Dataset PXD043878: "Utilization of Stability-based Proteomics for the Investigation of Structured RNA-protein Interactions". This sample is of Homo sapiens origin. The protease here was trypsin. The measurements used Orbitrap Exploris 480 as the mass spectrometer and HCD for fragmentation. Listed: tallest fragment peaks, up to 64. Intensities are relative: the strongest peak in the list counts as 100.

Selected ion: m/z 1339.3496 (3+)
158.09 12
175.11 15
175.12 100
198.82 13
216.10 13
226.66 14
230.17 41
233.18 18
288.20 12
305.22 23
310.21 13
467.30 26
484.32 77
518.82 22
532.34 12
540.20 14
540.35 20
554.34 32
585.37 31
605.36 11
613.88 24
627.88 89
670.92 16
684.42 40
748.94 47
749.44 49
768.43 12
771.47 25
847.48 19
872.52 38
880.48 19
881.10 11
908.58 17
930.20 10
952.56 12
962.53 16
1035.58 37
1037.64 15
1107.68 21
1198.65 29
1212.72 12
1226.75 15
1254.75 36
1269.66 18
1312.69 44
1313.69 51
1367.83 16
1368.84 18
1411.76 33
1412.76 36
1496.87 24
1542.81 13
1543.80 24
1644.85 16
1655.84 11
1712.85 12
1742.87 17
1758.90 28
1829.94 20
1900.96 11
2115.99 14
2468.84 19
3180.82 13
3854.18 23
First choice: [TMTpro]-GK[TMTpro]NQAFIEM[Oxidation]NTEEAANTMVNYYTSVTPVLR
Certainty: probable
Alternatives: [TMTpro]-GK[TMTpro]NQAFIEMNTEEAANTM[Oxidation]VNYYTSVTPVLR (unlikely)
The doubt is over which residue is modified.
Modified residues: a TMTpro tag on the N-terminus, a TMTpro tag on K2 and oxidation on M9; Molecular formula: C163[13C]14H281N41[15N]4O56S2; Monoisotopic mass: 4015.0316 Da; Bond coverage: 17 of 29; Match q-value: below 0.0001; Precursor neutral mass: 4015.027 Da
Annotation, assuming the first:
158.09 12 y1-NH3
175.11 15 unknown
175.12 100 y1
198.82 13 unknown
216.10 13 internal-NT
226.66 14 unknown
230.17 41 unknown
233.18 18 unknown
288.20 12 y2
305.22 23 cleaved tag
310.21 13 internal-PVL
467.30 26 y4-NH3
484.32 77 y4
518.82 22 b4(2+)
532.34 12 unknown
540.20 14 unknown
540.35 20 unknown
554.34 32 b5(2+)
585.37 31 y5
605.36 11 unknown
613.88 24 unknown
627.88 89 b6(2+)
670.92 16 unknown
684.42 40 b7(2+)
748.94 47 b8(2+)
749.44 49 b8(2+) iso1
768.43 12 unknown
771.47 25 y7
847.48 19 unknown
872.52 38 y8
880.48 19 unknown
881.10 11 unknown
908.58 17 b3
930.20 10 unknown
952.56 12 unknown
962.53 16 unknown
1035.58 37 y9
1037.64 15 unknown
1107.68 21 b5
1198.65 29 y10
1212.72 12 unknown
1226.75 15 a6
1254.75 36 b6
1269.66 18 unknown
1312.69 44 y11
1313.69 51 y11 iso1
1367.83 16 b7
1368.84 18 b7 iso1
1411.76 33 y12
1412.76 36 y12 iso1
1496.87 24 b8
1542.81 13 y13
1543.80 24 unknown
1644.85 16 unknown
1655.84 11 unknown
1712.85 12 unknown
1742.87 17 unknown
1758.90 28 unknown
1829.94 20 unknown
1900.96 11 unknown
2115.99 14 unknown
2468.84 19 unknown
3180.82 13 unknown
3854.18 23 unknown